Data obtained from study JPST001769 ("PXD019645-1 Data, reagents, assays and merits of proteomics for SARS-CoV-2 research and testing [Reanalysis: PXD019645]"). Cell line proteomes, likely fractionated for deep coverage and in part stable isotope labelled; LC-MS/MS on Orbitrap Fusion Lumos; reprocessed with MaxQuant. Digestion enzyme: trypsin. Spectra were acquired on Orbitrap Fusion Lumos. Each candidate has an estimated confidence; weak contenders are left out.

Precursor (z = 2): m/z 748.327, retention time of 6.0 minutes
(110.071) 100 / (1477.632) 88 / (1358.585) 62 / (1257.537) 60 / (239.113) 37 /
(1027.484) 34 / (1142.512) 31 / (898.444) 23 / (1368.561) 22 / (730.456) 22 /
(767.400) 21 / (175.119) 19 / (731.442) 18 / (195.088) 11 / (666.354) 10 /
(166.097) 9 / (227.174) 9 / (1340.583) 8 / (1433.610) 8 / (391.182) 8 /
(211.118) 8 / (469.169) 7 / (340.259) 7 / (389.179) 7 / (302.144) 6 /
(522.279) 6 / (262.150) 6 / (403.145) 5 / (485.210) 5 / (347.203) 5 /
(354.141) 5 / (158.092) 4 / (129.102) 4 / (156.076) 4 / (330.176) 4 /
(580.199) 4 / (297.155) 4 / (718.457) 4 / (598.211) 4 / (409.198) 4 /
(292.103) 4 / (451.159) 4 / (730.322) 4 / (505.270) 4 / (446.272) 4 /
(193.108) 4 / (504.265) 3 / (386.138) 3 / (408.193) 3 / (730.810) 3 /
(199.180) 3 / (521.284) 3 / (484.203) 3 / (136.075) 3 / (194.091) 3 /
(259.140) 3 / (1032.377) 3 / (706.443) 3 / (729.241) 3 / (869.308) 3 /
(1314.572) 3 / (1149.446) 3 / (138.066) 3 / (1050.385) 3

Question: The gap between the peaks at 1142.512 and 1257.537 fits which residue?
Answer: A residue mass of 115.027, that of aspartate (D), matches the observed gap of 115.025.

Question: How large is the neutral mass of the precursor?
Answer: M = (m/z − 1.00728) × 2 = 1494.639 Da.

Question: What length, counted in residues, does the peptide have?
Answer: A total of 13 residues.

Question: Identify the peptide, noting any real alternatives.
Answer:
1. HTDDEMTGYVATR: confident

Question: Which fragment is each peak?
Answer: 110.071 immonium H | 136.075 immonium Y | 158.092 y1-17 | 175.119 y1 | 211.118 a2 | 239.113 b2 | 259.140 y2-17 | 330.176 y3-17 | 347.203 y3 | 354.141 b3 | 446.272 y4 | 451.159 b4-18 | 469.169 b4 | 580.199 b5-18 | 598.211 b5 | 666.354 y6 | 729.241 b6 | 767.400 y7 | 869.308 b8-18 | 898.444 y8 | 1027.484 y9 | 1032.377 b9-18 | 1050.385 b9 | 1142.512 y10 | 1149.446 b10 | 1257.537 y11 | 1340.583 y12-18 | 1358.585 y12

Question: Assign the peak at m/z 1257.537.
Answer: The peak at m/z 1257.537 comes from y11, that is, the last 11 residues (DDEMTGYVATR), charge 1+.